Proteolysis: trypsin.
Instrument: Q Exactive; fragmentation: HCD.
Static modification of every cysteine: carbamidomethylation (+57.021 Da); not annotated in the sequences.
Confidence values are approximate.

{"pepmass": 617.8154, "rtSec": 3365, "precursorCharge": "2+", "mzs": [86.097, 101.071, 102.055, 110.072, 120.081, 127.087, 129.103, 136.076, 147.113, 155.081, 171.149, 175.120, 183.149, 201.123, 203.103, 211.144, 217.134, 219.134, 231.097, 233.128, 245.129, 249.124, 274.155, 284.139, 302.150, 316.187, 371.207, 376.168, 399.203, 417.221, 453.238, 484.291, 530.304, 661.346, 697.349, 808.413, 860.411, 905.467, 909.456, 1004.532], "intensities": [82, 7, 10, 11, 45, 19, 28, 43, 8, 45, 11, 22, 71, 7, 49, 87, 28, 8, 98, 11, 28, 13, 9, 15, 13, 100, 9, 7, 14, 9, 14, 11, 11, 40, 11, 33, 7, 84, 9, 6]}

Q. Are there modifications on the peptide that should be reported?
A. No, nothing to report.

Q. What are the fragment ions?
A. 86.097 imm L/I; 101.071 imm Q; 102.055 imm E; 120.081 imm F; 175.120 y1; 203.103 a2; 217.134 internal PF-CO; 231.097 b2; 245.129 internal PF; 376.168 internal PFM; 417.221 y3; 453.238 y7++; 530.304 y4; 661.346 y5; 808.413 y6; 905.467 y7; 1004.532 y8

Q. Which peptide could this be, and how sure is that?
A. TEVPFMINQR - firm, 99%

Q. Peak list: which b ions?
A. b2.

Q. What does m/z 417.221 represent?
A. What appears at m/z 417.221 is y3, namely the last 3 residues (NQR), charge 1+.